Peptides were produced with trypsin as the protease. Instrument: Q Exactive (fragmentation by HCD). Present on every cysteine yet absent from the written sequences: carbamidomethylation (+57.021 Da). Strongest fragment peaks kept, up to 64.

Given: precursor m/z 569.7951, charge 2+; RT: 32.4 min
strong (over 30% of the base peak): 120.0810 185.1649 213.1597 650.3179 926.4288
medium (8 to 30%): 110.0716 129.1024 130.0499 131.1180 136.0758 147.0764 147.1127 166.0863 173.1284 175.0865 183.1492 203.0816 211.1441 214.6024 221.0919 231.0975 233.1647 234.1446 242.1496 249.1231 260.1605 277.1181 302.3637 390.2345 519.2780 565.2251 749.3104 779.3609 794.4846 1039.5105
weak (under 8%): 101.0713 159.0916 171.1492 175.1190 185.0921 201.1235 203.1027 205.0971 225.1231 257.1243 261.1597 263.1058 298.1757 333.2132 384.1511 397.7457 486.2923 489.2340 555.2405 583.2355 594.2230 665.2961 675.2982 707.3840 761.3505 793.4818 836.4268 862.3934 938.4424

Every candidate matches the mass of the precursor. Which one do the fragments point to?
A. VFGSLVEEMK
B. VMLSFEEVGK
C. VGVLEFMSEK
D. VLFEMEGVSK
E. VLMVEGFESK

Which one? D, VLFEMEGVSK. Compare the matched b and y ions: 2 for A, 2 for B, 2 for C, 10 for D and 5 for E.

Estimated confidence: 99%
What each peak is:
147.11	y1
234.14	y2
333.21	y3
390.23	y4
519.28	y5
650.32	y6
779.36	y7
926.43	y8
1039.51	y9
213.16	b2
129.10	y1-H2O
761.35	y7-H2O
185.16	a2
233.16	LF-CO internal
249.12	FE-CO internal
261.16	LF internal
277.12	FE internal
120.08	F immonium